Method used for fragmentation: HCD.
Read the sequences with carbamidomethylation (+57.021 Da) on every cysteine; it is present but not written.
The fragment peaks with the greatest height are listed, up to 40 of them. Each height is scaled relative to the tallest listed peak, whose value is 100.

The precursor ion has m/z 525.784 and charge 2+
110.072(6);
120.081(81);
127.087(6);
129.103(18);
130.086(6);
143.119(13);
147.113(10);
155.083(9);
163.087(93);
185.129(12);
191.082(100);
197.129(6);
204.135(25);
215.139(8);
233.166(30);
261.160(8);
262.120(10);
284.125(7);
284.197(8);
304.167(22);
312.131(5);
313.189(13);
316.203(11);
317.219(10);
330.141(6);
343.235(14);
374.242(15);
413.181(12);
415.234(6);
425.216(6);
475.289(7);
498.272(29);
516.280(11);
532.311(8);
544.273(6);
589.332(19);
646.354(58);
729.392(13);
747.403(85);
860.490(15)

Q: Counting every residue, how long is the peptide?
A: A total of 11 residues.

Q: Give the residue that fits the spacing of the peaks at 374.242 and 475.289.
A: Observed difference: 101.047. Matching residue: threonine (T). Residue mass: 101.048.

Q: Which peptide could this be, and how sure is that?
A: (+43.01)-FITGGGTGLGK
Conf.: 99%
Lower-ranked matches: none

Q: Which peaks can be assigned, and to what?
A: [(147.113, "y1"), (204.135, "y2"), (317.219, "y3"), (374.242, "y4"), (475.289, "y5"), (532.311, "y6"), (589.332, "y7"), (646.354, "y8"), (747.403, "y9"), (860.490, "y10"), (191.082, "b1"), (304.167, "b2"), (129.103, "y1-H2O"), (130.086, "y1-NH3"), (729.392, "y9-H2O"), (163.087, "a1"), (197.129, "internal IT-H2O"), (215.139, "internal IT"), (120.081, "imm F")]

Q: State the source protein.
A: 2,4-dienoyl-CoA reductase [(3E)-enoyl-CoA-producing], mitochondrial (DECR1, Q16698), residues 63 to 73.

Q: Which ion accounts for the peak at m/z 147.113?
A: Ion y1 is the peak at m/z 147.113: the last residue (K), charge 1+.

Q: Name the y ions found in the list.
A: y1, y2, y3, y4, y5, y6, y7, y8, y9 and y10.

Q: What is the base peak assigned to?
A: The signal at m/z 191.082 corresponds to b1, namely the first residue (F), charge 1+.